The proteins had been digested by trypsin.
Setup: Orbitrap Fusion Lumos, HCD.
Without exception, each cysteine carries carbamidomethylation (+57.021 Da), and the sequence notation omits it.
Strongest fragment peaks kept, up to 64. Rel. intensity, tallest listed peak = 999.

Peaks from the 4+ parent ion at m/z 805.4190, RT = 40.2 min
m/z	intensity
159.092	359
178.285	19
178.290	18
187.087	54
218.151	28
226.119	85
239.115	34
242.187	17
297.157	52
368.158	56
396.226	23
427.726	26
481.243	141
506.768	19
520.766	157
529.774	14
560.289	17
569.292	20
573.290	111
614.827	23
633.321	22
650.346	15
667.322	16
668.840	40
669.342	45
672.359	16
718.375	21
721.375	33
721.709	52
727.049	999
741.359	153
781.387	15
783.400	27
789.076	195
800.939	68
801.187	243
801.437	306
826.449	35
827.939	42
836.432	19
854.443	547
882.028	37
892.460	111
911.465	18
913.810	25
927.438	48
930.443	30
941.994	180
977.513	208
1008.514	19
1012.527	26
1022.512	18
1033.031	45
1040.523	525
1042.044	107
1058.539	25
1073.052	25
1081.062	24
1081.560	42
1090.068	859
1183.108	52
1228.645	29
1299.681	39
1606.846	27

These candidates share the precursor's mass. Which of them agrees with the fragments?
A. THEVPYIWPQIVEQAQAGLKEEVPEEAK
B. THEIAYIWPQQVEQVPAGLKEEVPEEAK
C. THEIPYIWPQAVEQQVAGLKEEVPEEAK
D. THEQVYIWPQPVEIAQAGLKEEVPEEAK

C - THEIPYIWPQAVEQQVAGLKEEVPEEAK. Matched b and y ions stand at 13 for A, 14 for B, 31 for C and 17 for D.

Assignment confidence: high, 99%
Assigned peaks:
159.092	W immonium
218.151	y2
226.119	internal-PQ
239.115	b2
242.187	internal-LK
297.157	internal-PQA
368.158	b3
396.226	internal-PQAV
427.726	b7++
481.243	b4
520.766	b8++
529.774	y9++
560.289	b5-H2O
569.292	b9++
573.290	y5
614.827	y11++
633.321	b10++
650.346	y12++
668.840	b11++
669.342	b11++ M+1
672.359	y6
718.375	b12++
727.049	y20+++
741.359	b6
789.076	y21+++
826.449	a7
827.939	y15++
836.432	b7-H2O
854.443	b7
892.460	y16++
930.443	y8
941.994	y17++
977.513	y18++
1012.527	a8
1022.512	b8-H2O
1033.031	y19-NH3++
1040.523	b8
1058.539	y9
1081.062	b19++
1081.560	y20-NH3++
1090.068	y20++
1183.108	y21++
1228.645	y11
1299.681	y12